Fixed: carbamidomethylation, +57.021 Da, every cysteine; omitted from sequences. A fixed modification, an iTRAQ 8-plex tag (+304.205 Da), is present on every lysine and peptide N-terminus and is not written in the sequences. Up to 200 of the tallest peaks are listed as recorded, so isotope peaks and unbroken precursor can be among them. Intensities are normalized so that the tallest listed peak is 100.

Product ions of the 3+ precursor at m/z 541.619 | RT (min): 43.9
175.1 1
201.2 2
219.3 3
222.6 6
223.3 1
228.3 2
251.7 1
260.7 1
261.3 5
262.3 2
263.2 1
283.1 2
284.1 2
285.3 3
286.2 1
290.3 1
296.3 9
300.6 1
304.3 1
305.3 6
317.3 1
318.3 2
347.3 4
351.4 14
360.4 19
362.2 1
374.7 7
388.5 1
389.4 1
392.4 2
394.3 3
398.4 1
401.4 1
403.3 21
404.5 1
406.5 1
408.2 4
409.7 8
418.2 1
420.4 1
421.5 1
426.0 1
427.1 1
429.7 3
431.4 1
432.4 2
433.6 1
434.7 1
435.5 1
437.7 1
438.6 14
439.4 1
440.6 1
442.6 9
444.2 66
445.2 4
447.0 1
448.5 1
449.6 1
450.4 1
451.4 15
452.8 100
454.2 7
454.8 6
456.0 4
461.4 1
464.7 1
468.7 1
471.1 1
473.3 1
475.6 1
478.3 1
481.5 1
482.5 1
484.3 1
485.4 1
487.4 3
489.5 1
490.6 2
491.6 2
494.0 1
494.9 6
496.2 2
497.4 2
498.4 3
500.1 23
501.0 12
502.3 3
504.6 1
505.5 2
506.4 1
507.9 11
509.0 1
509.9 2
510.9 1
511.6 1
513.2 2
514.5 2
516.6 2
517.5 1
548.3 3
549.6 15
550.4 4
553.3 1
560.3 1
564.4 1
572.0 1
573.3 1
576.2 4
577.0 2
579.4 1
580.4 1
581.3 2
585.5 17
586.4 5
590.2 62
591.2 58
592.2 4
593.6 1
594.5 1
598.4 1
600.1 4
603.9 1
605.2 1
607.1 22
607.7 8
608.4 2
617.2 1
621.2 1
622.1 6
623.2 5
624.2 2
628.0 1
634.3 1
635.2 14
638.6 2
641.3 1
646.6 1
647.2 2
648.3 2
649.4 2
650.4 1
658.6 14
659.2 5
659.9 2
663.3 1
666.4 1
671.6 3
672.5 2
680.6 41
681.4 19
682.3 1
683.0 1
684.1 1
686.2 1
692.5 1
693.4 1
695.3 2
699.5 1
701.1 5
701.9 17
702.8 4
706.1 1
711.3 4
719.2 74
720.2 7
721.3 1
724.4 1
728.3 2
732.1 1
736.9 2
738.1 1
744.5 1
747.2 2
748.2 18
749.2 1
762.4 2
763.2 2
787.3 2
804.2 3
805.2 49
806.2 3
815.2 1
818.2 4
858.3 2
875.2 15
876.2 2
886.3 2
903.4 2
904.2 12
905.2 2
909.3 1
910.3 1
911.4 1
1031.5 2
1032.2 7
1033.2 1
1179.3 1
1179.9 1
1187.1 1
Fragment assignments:
296.3  y(5)^2
351.4  y(6)-H2O^2 or y(6)-NH3^2
360.4  y(6)^2
403.3  b(5)^2
409.7  y(7)^2
438.6  y(8)^2
444.2  y(4)
445.2  y(4)+i
452.8  b(6)^2
507.9  b(7)-H2O^2
590.2  b(8)^2
607.1  a(3) or y(11)-H2O^2
635.2  b(3)
719.2  y(6)
720.2  y(6)+i
748.2  b(4)
749.2  b(4)+i
805.2  b(5)
806.2  b(5)+i
818.2  y(7)
875.2  y(8)
876.2  y(8)+i
904.2  b(6)
905.2  b(6)+i
1032.2  b(7)
1033.2  b(7)+i
Top hit: SQDLGVQFPGDR - confident
PTMs: only the fixed ones | Elemental formula: C63[13C]7H111N20[15N]O23 | Calculated mass: 1621.8367 Da | Matched intensity: 50%

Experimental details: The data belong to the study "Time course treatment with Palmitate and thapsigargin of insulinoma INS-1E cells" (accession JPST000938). The sample was obtained from Rattus rattus. Sample conditions: material: INS-1E insulinoma cells; strain: INS-1E. Proteins were cut into peptides with trypsin. Precursors were fragmented using CID; instrument: LTQ Orbitrap Velos. MS2 resolution: low (0.5 m/z tolerance).